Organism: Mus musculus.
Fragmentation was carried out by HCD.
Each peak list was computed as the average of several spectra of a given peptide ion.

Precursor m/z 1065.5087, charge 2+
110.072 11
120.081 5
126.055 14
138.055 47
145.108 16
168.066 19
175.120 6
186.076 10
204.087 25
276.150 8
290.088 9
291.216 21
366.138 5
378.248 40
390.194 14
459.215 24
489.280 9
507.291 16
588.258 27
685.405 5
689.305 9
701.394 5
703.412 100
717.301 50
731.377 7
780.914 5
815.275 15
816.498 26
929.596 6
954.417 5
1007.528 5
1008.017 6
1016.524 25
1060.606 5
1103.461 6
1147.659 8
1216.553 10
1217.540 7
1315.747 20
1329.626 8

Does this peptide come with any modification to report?
Affirmative: an iTRAQ 4-plex tag on the N-terminus, phosphorylation on S3 and an iTRAQ 4-plex tag on K16.

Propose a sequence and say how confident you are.
[iTRAQ4plex]-MNS[Phospho]EEPASMILPVESK[iTRAQ4plex]
P(correct): 99%
Next best: nothing close

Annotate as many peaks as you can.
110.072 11 none
120.081 5 none
126.055 14 none
138.055 47 none
145.108 16 intact tag
168.066 19 none
175.120 6 none
186.076 10 none
204.087 25 none
276.150 8 b1
290.088 9 none
291.216 21 y1
366.138 5 none
378.248 40 y2
390.194 14 b2
459.215 24 b3-H3PO4
489.280 9 y3-H2O
507.291 16 y3
588.258 27 b4-H3PO4
685.405 5 y5-H2O
689.305 9 none
701.394 5 none
703.412 100 y5
717.301 50 b5-H3PO4
731.377 7 none
780.914 5 none
815.275 15 b5
816.498 26 y6
929.596 6 none
954.417 5 none
1007.528 5 none
1008.017 6 none
1016.524 25 prec-H3PO4^2
1060.606 5 none
1103.461 6 b9-H3PO4
1147.659 8 y9
1216.553 10 b10-H3PO4
1217.540 7 b10-H3PO4+i
1315.747 20 y11
1329.626 8 b11-H3PO4

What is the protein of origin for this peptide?
Cardiomyopathy-associated protein 5 (Cmya5, Q70KF4), residues 2190 to 2205.